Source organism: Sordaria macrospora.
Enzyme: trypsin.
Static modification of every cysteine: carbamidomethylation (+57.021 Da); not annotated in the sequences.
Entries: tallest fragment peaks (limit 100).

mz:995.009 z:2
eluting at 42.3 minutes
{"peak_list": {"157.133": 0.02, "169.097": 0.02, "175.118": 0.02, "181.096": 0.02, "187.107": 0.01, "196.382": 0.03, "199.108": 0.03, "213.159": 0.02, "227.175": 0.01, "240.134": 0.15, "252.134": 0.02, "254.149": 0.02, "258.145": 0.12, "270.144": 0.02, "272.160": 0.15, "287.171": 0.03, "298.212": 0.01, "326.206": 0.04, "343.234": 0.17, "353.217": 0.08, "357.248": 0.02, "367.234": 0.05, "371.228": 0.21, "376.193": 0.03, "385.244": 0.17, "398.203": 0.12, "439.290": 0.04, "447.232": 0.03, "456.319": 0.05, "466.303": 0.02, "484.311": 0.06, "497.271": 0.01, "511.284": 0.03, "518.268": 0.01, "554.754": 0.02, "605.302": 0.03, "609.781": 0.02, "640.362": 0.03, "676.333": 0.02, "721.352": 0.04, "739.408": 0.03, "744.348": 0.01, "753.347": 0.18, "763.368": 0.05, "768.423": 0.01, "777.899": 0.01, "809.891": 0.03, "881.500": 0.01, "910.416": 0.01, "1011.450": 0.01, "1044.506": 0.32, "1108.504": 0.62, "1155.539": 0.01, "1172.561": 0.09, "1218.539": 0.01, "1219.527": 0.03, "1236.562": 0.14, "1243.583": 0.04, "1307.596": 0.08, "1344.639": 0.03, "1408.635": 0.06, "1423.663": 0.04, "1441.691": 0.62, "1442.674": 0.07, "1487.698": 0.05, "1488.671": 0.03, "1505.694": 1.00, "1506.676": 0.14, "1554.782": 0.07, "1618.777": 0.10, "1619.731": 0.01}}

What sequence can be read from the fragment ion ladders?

The neutral mass of the precursor (m/z 995.009, 2+) is 1988.003 Da.

y-ion ladder, read starting at the C-terminus, from H2O plus a proton (19.018):
y1 175.118: +156.100 = R
y3 376.193: +201.075 = a gap that fits N + S (order open)
y4 447.232: +71.039 = A
y5 518.268: +71.036 = A
y6 605.302: +87.034 = S
y7 676.333: +71.031 = A
y8 763.368: +87.035 = S
y10 1011.450: +248.082 = a gap that fits M(+15.99) + T (order open)
y11 1108.504: +97.054 = P
y12 1236.562: +128.058 = Q
y13 1307.596: +71.034 = A
y14 1408.635: +101.039 = T
y15 1505.694: +97.059 = P
y16 1618.777: +113.083 = L/I
Final y -> MH+: 370.23 = residues left unassigned

b series, N-terminal residue first, counted from a proton (1.007):
b2 187.107: +186.100 = a gap that fits S + V (order open)
b3 258.145: +71.038 = A
b4 371.228: +113.083 = L/I
b5 484.311: +113.083 = L/I
b(n) 881.500: +397.189 = residues left unassigned

Combined: <gap 186.100>ALLPTAQP<gap 248.082>SASAA<gap 201.075>R. These steps give only the mass of each gap. L is written for L/I.

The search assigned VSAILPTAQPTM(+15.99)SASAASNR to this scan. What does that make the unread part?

- VS: calculated 186.100, observed 186.100
- TM(+15.99): calculated 248.083, observed 248.082
- SN: calculated 201.075, observed 201.075
Its calculated mass is 1988.000 Da, and the precursor gives 1988.003.

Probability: 99%
Annotated peaks: 169.10 b2-H2O; 175.12 y1; 181.10 internal PT-H2O; 187.11 b2; 199.11 internal PT; 227.18 internal IL; 240.13 b3-H2O; 252.13 internal PTA-H2O; 254.15 internal SAI-H2O; 258.15 b3; 270.14 internal PTA; 272.16 internal SAI; 298.21 internal AIL; 343.23 a4; 353.22 b4-H2O; 371.23 b4; 376.19 y3; 385.24 internal SAIL; 398.20 internal PTAQ; 447.23 y4; 456.32 a5; 466.30 b5-H2O; 484.31 b5; 518.27 y5; 554.75 y11^2; 605.30 y6; 609.78 y12-H2O^2; 676.33 y7; 721.35 y15-CH4SO^2; 744.35 y15-H2O^2; 753.35 y15^2; 763.37 y8; 777.90 y16-CH4SO^2; 809.89 y16^2; 881.50 b9; 1011.45 y10; 1044.51 y11-CH4SO; 1108.50 y11; 1172.56 y12-CH4SO; 1218.54 y12-H2O; 1219.53 y12-NH3; 1236.56 y12; 1307.60 y13; 1344.64 y14-CH4SO; 1408.64 y14; 1441.69 y15-CH4SO; 1487.70 y15-H2O; 1488.67 y15-NH3; 1505.69 y15; 1554.78 y16-CH4SO; 1618.78 y16